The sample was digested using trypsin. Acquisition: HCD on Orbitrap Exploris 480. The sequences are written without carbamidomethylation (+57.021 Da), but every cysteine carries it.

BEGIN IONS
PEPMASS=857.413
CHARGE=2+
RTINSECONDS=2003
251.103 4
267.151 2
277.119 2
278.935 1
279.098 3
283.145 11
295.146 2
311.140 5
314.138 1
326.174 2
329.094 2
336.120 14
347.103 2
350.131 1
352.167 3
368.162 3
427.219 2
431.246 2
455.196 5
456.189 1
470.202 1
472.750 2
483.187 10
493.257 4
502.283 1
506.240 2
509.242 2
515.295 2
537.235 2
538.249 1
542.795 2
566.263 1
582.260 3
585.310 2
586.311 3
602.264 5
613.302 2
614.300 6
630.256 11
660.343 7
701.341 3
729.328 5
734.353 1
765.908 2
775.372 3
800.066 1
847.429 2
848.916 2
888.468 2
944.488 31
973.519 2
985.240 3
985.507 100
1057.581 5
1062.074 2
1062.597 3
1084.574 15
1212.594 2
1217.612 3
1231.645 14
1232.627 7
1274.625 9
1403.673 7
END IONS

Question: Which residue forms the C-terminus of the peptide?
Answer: Arginine, symbol R.

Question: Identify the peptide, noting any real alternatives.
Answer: DYGFFVPLDSAGAQAR, near certain

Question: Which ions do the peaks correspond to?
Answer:
251.103: a2
267.151: internal FF-CO
279.098: b2
295.146: internal FF
326.174: internal PLD
336.120: b3
352.167: internal GFF
368.162: internal YGF
455.196: a4
483.187: b4
493.257: y10++
542.795: y11++
602.264: a5
630.256: b5
660.343: y7
729.328: b6
775.372: y8
985.507: y10
1084.574: y11
1231.645: y12
Another precursor seems to contribute: YFEGCLPIEVMAER, 2+, precursor 857.40. Ions: b2 311.140, y4 506.240, y6 734.353, y8 944.488, y10 1217.612, y11 1274.625, y12 1403.673